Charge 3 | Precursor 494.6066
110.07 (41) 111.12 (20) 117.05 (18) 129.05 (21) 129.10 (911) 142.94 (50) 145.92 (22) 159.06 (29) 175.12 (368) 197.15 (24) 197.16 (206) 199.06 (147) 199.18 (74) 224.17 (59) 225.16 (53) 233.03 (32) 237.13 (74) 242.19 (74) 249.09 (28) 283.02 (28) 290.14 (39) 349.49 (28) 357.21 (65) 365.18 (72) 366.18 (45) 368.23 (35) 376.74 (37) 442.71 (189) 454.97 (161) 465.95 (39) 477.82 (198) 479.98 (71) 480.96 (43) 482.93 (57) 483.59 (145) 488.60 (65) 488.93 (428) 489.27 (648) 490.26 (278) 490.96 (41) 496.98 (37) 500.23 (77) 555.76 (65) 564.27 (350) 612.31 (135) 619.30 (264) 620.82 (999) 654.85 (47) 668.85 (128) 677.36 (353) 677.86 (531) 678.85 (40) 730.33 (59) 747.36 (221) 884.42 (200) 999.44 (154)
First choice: KIIKDHQESLDR (confidence 0.99)
Chemical formula: C63H108N20O21 | Precursor mass error: -1.2 ppm | Order not fixed by the main ion series: S9-L10
Fragment ions: 110.07 is imm H, 175.12 is y1, 224.17 is b2-H2O, 225.16 is b2-NH3, 242.19 is b2, 290.14 is y2, 357.21 is int IKD, 365.18 is y6-H2O 2+, 368.23 is b6 2+, 442.71 is y7 2+, 488.60 is precursor-H2O 3+, 488.93 is precursor-NH3 3+, 489.27 is precursor-NH3 3+ isotope, 490.26 is y4, 500.23 is y8 2+, 555.76 is y9-NH3 2+, 564.27 is y9 2+, 612.31 is y10-NH3 2+, 619.30 is y5, 620.82 is y10 2+, 668.85 is y11-NH3 2+, 677.36 is y11 2+, 677.86 is y11 2+ isotope, 730.33 is y6-NH3, 747.36 is y6, 884.42 is y7, 999.44 is y8

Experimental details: Derived from Homo sapiens. The peptides come from proteins digested with trypsin. Fragmentation type: HCD.